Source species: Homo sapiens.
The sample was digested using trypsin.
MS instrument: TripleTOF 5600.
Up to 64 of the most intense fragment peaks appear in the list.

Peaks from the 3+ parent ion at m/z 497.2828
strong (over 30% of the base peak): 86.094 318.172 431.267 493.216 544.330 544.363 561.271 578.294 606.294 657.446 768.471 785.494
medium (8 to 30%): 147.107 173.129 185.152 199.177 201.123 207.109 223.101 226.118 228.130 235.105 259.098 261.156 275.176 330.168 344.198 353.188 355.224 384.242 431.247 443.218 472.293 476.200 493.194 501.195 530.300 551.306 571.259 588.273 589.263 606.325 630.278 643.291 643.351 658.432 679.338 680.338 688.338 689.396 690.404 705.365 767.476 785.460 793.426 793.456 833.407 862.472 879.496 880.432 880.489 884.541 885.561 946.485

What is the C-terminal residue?
Lysine, symbol K.

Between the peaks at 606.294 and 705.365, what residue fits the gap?
A gap of 99.071 fits valine (V), residue mass 99.068.

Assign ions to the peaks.
86.094 (imm. L/I) | 207.109 (a2) | 235.105 (b2) | 261.156 (y2) | 318.172 (y3) | 431.267 (y4) | 578.294 (a6) | 588.273 (b6-H2O) | 589.263 (b6-NH3) | 606.294 (b6) | 688.338 (b7-NH3) | 705.365 (b7) | 768.471 (y7-NH3) | 785.494 (y7) | 833.407 (b8) | 884.541 (y8) | 946.485 (b9)

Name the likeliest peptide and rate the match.
YAGSNIVQLLIGNK
Match confidence: 0.99

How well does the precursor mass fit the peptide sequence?
Error in ppm: -2.3 (calculated m/z 497.2840).